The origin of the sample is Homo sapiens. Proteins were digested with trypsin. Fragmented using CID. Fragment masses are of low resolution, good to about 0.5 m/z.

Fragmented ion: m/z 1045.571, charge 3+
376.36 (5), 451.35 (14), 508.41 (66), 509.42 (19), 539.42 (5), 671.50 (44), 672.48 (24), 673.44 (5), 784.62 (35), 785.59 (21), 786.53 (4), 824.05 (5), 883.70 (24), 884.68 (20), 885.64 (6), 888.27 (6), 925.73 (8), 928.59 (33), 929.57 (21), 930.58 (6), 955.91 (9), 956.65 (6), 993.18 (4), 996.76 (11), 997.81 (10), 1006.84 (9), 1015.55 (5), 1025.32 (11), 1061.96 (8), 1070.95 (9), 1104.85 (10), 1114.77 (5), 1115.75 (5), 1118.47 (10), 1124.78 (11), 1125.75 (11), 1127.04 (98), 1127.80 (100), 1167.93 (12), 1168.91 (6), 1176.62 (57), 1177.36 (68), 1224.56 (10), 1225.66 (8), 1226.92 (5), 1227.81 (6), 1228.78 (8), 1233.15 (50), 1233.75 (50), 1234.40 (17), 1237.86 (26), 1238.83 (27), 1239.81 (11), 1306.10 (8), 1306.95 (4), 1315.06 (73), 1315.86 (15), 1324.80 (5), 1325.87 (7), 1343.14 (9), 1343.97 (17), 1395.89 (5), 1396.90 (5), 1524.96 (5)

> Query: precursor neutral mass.
The neutral mass is 3133.691 Da, from (m/z − 1.00728) × 3.

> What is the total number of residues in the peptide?
Peptide length = 23 residues.

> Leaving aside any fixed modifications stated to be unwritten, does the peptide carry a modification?
Yes, the peptide carries a TMTpro tag on the N-terminus and a TMTpro tag on K23.

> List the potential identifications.
[TMTpro]-AYSSSQPVISAQEQETQIVLYGK[TMTpro]
Posterior probability: 99%
Lower-ranked matches: n/a

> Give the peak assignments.
376.36 -> b1 | 451.35 -> y1 | 508.41 -> y2 | 509.42 -> y2 iso1 | 539.42 -> b2 | 671.50 -> y3 | 672.48 -> y3 iso1 | 784.62 -> y4 | 785.59 -> y4 iso1 | 883.70 -> y5 | 928.59 -> b6 | 929.57 -> b6 iso1 | 955.91 -> b15++ | 996.76 -> y6 | 1124.78 -> y7 | 1127.04 -> b18++ | 1233.15 -> b20++ | 1237.86 -> b9 | 1324.80 -> b10 | 1343.14 -> b22++ | 1395.89 -> b11 | 1396.90 -> b11 iso1